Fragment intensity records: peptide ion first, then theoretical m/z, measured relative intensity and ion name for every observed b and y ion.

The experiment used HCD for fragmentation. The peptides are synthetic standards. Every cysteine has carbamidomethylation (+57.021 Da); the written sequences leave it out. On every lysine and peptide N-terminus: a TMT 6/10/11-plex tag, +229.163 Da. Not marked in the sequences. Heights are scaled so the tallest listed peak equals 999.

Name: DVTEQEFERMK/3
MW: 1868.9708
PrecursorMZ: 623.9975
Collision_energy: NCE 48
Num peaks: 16
332.212 70 y3^2
345.197 999 b1
376.276 500 y1
444.266 430 b2
470.268 80 y5^2
507.316 350 y2
545.313 390 b3
598.818 20 y7^2
663.417 20 y3
674.356 400 b4
763.398 20 y10^2
802.414 200 b5
931.457 140 b6
939.528 20 y5
1068.571 20 y6
1207.568 40 b8

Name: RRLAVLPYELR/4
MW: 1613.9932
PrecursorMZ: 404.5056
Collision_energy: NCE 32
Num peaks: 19
175.119 170 y1
242.836 70 b4^3
271.690 20 b2^2
275.859 110 b5^3
288.203 360 y2
313.554 120 b6^3
328.232 10 b3^2
339.184 80 y5^2
345.904 60 b7^3
363.750 180 b4^2
413.285 549 b5^2
417.246 440 y3
469.827 999 b6^2
518.353 40 b7^2
580.309 519 y4
599.885 40 b8^2
677.362 360 y5
726.494 20 b4
825.562 50 b5

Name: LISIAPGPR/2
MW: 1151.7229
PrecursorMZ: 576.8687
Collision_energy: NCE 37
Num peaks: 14
175.119 144 y1
272.172 82 y2
343.254 752 b1
426.246 360 y4
456.338 350 b2
497.283 165 y5
543.370 525 b3
610.367 113 y6
656.454 639 b4
697.399 546 y7
727.492 999 b5
810.483 855 y8
824.544 21 b6
881.566 185 b7

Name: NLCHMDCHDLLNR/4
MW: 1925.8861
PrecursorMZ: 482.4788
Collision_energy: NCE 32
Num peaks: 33
175.119 260 y1
258.169 20 y4^2
289.162 230 y2
344.213 380 b1
377.697 390 b4^2
384.212 170 y6^2
402.246 709 y3
433.186 140 b8^3
437.529 110 y10^3
443.217 80 b5^2
457.297 529 b2
464.227 360 y7^2
471.528 999 b9^3
490.873 20 y11^3
500.731 719 b6^2
515.330 789 y4
521.740 190 y8^2
580.746 280 b7^2
587.261 360 y9^2
617.328 659 b3
630.357 869 y5
649.276 40 b8^2
655.790 320 y10^2
706.789 260 b9^2
735.805 30 y11^2
754.387 100 b4
763.331 20 b10^2
767.416 110 y6
927.447 70 y7
1000.454 30 b6
1042.474 110 y8
1160.485 20 b7
1173.514 40 y9

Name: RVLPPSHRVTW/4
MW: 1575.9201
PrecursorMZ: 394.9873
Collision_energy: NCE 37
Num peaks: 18
193.639 250 b1^2
205.097 90 y1
243.174 130 b2^2
299.716 999 b3^2
306.145 40 y2
348.242 370 b4^2
386.271 50 b1
391.579 120 b8^3
396.768 120 b5^2
440.284 130 b6^2
485.340 70 b2
508.814 90 b7^2
561.314 130 y4
598.424 70 b3
698.373 130 y5
785.405 110 y6
879.561 40 b6
882.458 60 y7

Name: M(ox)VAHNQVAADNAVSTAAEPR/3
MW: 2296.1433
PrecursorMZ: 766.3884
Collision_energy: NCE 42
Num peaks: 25
175.119 210 y1
272.172 999 y2
342.689 370 b4^2
377.206 120 b1
399.710 709 b5^2
401.214 40 y3
463.739 689 b6^2
472.251 60 y4
476.274 140 b2
513.274 140 b7^2
543.289 60 y5
547.311 330 b3
548.792 70 b8^2
641.824 40 b10^2
644.336 80 y6
684.370 140 b4
731.368 240 y7
798.413 90 b5
830.437 130 y8
901.474 90 y9
1015.517 180 y10
1130.544 90 y11
1201.581 110 y12
1272.618 150 y13
1371.686 30 y14

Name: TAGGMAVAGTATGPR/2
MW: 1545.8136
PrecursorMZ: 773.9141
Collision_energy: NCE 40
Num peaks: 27
175.119 270 y1
272.172 160 y2
329.193 210 y3
331.218 559 b1
402.255 240 b2
430.241 110 y4
459.276 160 b3
501.278 100 y5
516.298 360 b4
602.326 50 y6
647.338 579 b5
659.347 110 y7
718.376 999 b6
730.384 210 y8
817.444 480 b7
829.453 110 y9
888.481 200 b8
900.490 150 y10
945.503 150 b9
1031.530 70 y11
1046.550 100 b10
1088.552 110 y12
1117.587 50 b11
1145.573 250 y13
1216.610 320 y14
1218.635 20 b12
1275.656 20 b13